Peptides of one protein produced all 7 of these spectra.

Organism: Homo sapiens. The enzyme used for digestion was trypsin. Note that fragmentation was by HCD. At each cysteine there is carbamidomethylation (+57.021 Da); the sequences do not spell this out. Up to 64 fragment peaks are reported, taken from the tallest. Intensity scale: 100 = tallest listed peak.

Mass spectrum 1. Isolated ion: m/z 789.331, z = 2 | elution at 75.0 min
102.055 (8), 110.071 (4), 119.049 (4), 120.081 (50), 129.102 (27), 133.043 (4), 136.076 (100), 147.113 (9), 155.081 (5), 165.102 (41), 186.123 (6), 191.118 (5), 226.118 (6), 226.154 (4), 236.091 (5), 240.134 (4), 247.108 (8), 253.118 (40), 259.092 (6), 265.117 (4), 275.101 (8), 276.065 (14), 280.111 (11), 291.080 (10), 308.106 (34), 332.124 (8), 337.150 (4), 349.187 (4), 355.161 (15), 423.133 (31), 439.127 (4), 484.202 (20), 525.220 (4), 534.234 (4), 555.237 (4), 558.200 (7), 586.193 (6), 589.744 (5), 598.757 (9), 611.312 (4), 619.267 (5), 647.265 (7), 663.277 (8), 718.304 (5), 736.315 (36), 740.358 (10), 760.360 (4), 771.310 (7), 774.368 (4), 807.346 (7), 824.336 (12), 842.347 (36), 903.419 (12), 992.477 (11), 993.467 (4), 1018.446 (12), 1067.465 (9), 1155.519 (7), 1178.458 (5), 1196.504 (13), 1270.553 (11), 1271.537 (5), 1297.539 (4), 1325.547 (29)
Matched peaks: imm(E) = 102.055; imm(F) = 120.081; imm(C(cam)) = 133.043; imm(Y) = 136.076; internal PG = 155.081; internal GK = 186.123; internal APG = 226.118; y2 = 253.118; internal EE = 259.092; internal CD = 276.065; a2 = 280.111; b2 = 308.106; internal YGK = 349.187; internal PGAE = 355.161; b3 = 423.133; internal CDY = 439.127; internal PGAEE = 484.202; b10-H2O++ = 525.220; b10++ = 534.234; a4 = 558.200; b4 = 586.193; b11-H2O++ = 589.744; b11++ = 598.757; internal PGAEEY = 647.265; b12++ = 663.277; y7-H2O = 718.304; y7 = 736.315; b6 = 771.310; y8 = 807.346; b7-H2O = 824.336; b7 = 842.347; y10 = 992.477; b10 = 1067.465; y11 = 1155.519; b11 = 1196.504; y12 = 1270.553; b12 = 1325.547
Candidate sequences:
1) FCDYGKAPGAEEYA 0.99

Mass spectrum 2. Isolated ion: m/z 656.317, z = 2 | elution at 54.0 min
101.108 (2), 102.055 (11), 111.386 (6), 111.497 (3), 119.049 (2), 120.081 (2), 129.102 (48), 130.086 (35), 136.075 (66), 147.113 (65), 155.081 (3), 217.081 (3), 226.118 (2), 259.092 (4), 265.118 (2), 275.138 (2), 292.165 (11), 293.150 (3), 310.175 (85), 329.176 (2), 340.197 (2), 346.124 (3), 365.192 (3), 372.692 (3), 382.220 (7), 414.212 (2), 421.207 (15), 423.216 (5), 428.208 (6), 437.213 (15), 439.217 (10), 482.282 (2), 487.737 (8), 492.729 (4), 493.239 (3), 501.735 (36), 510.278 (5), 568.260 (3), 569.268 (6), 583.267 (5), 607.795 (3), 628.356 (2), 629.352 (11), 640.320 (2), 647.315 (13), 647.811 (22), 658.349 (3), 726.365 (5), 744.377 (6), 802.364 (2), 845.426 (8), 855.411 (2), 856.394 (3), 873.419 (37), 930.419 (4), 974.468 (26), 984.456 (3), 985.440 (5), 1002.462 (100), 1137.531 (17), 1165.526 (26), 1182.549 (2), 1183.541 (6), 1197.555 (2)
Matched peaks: imm(K) = 101.108; imm(E) = 102.055; imm(F) = 120.081; y1-H2O = 129.102; y1-NH3 = 130.086; imm(Y) = 136.075; y1 = 147.113; b2 = 155.081; internal SE = 217.081; b3 = 226.118; internal EE = 259.092; y2-H2O = 292.165; y2-NH3 = 293.150; y2 = 310.175; b7++ = 329.176; internal SEE = 346.124; b4-NH3 = 365.192; b8++ = 372.692; b4 = 382.220; y3-H2O = 421.207; b9-H2O++ = 428.208; b9++ = 437.213; y3 = 439.217; a6 = 482.282; b10-H2O++ = 492.729; b10++ = 501.735; b6 = 510.278; y4 = 568.260; b11++ = 583.267; y11++ = 607.795; b7-NH3 = 640.320; p-H2O++ = 647.315; p-NH3++ = 647.811; b8-H2O = 726.365; b8 = 744.377; y6 = 802.364; a9 = 845.426; b9-H2O = 855.411; b9-NH3 = 856.394; b9 = 873.419; y8 = 930.419; a10 = 974.468; b10-H2O = 984.456; b10-NH3 = 985.440; b10 = 1002.462; a11 = 1137.531; b11 = 1165.526; y11-NH3 = 1197.555
Candidate sequences:
1) PGARGAFSEEYK 0.99

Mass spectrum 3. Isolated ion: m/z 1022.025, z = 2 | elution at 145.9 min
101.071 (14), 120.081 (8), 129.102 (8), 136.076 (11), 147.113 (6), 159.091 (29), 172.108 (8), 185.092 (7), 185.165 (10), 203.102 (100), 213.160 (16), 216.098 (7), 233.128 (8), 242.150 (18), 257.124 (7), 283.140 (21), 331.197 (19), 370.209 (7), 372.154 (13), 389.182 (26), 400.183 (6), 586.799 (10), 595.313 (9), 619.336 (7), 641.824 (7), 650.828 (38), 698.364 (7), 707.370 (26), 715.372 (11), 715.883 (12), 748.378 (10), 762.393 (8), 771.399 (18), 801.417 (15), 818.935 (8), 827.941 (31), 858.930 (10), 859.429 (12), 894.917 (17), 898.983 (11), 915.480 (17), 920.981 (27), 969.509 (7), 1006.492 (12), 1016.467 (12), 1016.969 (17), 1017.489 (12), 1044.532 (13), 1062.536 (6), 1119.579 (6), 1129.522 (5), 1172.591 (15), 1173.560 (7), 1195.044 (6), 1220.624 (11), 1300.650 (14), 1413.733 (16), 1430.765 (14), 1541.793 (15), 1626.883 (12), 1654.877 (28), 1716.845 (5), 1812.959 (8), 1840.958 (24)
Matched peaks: imm(Q) = 101.071; imm(W) = 159.091; b2-H2O = 185.092; b2 = 203.102; internal QL = 242.150; internal QQ = 257.124; internal QQL = 370.209; y3 = 389.182; b11++ = 586.799; b12-H2O++ = 641.824; b12++ = 650.828; b13-H2O++ = 698.364; b13++ = 707.370; b7 = 715.372; b14-H2O++ = 762.393; b14++ = 771.399; b15-H2O++ = 818.935; b15++ = 827.941; b16++ = 920.981; b17++ = 969.509; b10 = 1044.532; b11 = 1172.591; b12 = 1300.650; b13 = 1413.733; b14 = 1541.793; a15 = 1626.883; b15 = 1654.877; a16 = 1812.959; b16 = 1840.958
Candidate sequences:
1) TTGARVELSEQQLQLWPS 0.99

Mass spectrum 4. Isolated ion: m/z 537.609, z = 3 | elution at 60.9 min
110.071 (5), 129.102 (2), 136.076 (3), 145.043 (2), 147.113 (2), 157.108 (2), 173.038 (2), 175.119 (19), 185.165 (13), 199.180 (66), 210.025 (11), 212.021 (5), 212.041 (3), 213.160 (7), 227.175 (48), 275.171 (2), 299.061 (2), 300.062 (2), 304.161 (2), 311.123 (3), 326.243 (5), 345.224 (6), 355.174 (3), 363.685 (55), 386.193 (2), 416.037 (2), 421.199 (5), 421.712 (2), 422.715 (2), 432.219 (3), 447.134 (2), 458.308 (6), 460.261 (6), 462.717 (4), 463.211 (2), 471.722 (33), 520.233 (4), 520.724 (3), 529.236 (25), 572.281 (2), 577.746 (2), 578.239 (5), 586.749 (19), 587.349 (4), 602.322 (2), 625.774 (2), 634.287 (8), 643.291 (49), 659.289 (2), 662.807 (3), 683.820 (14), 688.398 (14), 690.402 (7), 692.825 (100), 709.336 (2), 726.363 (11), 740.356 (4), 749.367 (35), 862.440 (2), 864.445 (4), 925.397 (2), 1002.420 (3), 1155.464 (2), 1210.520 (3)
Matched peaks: imm(H) = 110.071; y1-H2O = 157.108; y1 = 175.119; internal LV-CO = 185.165; a2 = 199.180; internal LV = 213.160; b2 = 227.175; y2 = 304.161; b3 = 326.243; y5-NH3++ = 355.174; y5++ = 363.685; y6++ = 421.199; internal DDTN[Deamidated] = 447.134; y3 = 460.261; y7-H2O++ = 462.717; y7-NH3++ = 463.211; y7++ = 471.722; y8-H2O++ = 520.233; y8-NH3++ = 520.724; y8++ = 529.236; y4-NH3 = 572.281; y9-H2O++ = 577.746; y9-NH3++ = 578.239; y9++ = 586.749; y10-H2O++ = 634.287; y10++ = 643.291; y11-H2O++ = 683.820; y11++ = 692.825; y5-NH3 = 709.336; y5 = 726.363; y12-H2O++ = 740.356; y12++ = 749.367; y9-NH3 = 1155.464
Candidate sequences:
1) ILVLDDTN[Deamidated]HERER 0.99

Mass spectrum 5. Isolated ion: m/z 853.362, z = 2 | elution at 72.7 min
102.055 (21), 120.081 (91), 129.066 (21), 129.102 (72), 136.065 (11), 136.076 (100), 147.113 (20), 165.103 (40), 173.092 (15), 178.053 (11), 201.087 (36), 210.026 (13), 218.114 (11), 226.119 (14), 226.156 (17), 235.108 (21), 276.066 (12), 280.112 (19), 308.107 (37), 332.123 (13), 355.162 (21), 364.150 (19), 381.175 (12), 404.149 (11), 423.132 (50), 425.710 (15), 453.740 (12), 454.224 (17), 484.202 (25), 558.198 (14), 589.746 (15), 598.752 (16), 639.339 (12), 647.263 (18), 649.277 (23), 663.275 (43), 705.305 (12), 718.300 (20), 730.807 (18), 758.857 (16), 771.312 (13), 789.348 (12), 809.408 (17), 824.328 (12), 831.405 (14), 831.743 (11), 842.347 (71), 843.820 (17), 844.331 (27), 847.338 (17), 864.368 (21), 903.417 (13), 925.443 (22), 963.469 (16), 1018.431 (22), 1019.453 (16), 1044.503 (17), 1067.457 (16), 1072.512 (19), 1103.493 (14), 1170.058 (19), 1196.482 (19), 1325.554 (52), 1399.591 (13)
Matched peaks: imm(E) = 102.055; imm(F) = 120.081; y1-H2O = 129.066; imm(Y) = 136.076; y2-NH3 = 201.087; y2 = 218.114; internal APG = 226.119; internal YA = 235.108; internal CD = 276.066; a2 = 280.112; b2 = 308.107; internal PGAE = 355.162; y3-NH3 = 364.150; y3 = 381.175; b3 = 423.132; internal PGAEE = 484.202; b11-H2O++ = 589.746; b11++ = 598.752; internal PGAEEY = 647.263; b12++ = 663.275; b6 = 771.312; b7-H2O = 824.328; b7 = 842.347; y8-NH3 = 847.338; y8 = 864.368; b10 = 1067.457; y11-NH3 = 1103.493; b11 = 1196.482; b12 = 1325.554
Candidate sequences:
1) FCDYGKAPGAEEYAQ 0.99

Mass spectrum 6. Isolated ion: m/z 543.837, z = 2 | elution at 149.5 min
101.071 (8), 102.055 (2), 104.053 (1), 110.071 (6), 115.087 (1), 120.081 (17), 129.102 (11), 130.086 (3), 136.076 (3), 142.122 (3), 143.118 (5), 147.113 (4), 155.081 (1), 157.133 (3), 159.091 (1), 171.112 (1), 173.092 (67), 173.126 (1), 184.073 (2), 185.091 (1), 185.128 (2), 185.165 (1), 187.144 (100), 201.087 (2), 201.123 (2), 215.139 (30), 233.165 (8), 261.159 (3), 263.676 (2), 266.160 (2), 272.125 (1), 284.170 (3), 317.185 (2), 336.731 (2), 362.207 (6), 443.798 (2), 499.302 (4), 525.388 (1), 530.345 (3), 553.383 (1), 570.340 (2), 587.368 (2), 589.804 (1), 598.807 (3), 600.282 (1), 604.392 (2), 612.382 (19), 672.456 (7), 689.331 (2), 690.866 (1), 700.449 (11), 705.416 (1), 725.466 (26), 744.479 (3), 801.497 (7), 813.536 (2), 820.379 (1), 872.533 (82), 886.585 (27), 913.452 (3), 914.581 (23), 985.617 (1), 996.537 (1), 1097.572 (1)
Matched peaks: imm(F) = 120.081; internal GL-CO = 143.118; y2-H2O = 155.081; internal GL = 171.112; y2 = 173.092; a2 = 187.144; b2 = 215.139; internal LF-CO = 233.165; internal LF = 261.159; b3 = 362.207; y5 = 499.302; internal FILR = 530.345; y6 = 612.382; y7 = 725.466; b6 = 744.479; b7 = 801.497; y8 = 872.533; a8 = 886.585; b8 = 914.581; y9 = 985.617
Candidate sequences:
1) TLFILRGLPG 0.99

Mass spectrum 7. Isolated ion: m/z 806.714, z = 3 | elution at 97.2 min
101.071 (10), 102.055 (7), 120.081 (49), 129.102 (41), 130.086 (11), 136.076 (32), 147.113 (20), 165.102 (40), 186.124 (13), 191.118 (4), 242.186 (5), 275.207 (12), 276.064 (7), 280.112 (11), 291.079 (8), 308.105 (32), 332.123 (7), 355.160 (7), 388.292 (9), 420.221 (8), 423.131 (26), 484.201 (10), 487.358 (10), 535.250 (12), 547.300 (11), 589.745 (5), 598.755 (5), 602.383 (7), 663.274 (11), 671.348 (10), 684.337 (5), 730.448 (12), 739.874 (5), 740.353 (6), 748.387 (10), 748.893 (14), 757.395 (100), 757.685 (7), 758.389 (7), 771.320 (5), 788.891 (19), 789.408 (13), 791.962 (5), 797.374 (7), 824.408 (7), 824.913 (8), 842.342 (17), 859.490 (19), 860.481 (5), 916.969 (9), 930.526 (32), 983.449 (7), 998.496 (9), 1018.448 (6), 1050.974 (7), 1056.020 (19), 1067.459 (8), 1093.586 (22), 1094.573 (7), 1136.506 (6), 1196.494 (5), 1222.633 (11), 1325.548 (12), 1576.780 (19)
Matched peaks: imm(Q) = 101.071; imm(E) = 102.055; imm(F) = 120.081; y1-H2O = 129.102; y1-NH3 = 130.086; imm(Y) = 136.076; y1 = 147.113; internal GK = 186.124; internal LK = 242.186; y2 = 275.207; internal CD = 276.064; a2 = 280.112; b2 = 308.105; internal PGAE = 355.160; y3 = 388.292; internal YGKA = 420.221; b3 = 423.131; internal PGAEE = 484.201; y4 = 487.358; y9++ = 547.300; b11-H2O++ = 589.745; b11++ = 598.755; y5 = 602.383; b12++ = 663.274; y6 = 730.448; y20+++ = 757.685; b6 = 771.320; y14++ = 788.891; y15++ = 824.408; y15++ isotope = 824.913; b7 = 842.342; y7 = 859.490; y17++ = 916.969; y8 = 930.526; y18++ = 998.496; y19++ = 1056.020; b10 = 1067.459; y9 = 1093.586; b20++ = 1136.506; b11 = 1196.494; y10 = 1222.633; b12 = 1325.548; y14 = 1576.780
Candidate sequences:
1) FCDYGKAPGAEEYAQ[Deamidated]QDVLKK 0.90
2) FCDYGKAPGAEEYAQQ[Deamidated]DVLKK 0.05
Positional isomers that this scan does not fully resolve.

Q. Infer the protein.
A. 2',3'-cyclic-nucleotide 3'-phosphodiesterase (CNP, P09543).

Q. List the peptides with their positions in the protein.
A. TLFILRGLPG (51-60), PGARGAFSEEYK (90-101), ILVLDDTNHERER (118-130), FCDYGKAPGAEEYA (256-269), FCDYGKAPGAEEYAQ (256-270), FCDYGKAPGAEEYAQQDVLKK (256-276), TTGARVELSEQQLQLWPS (295-312).

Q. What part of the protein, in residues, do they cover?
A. Sequence coverage: 74/421 residues, 18%.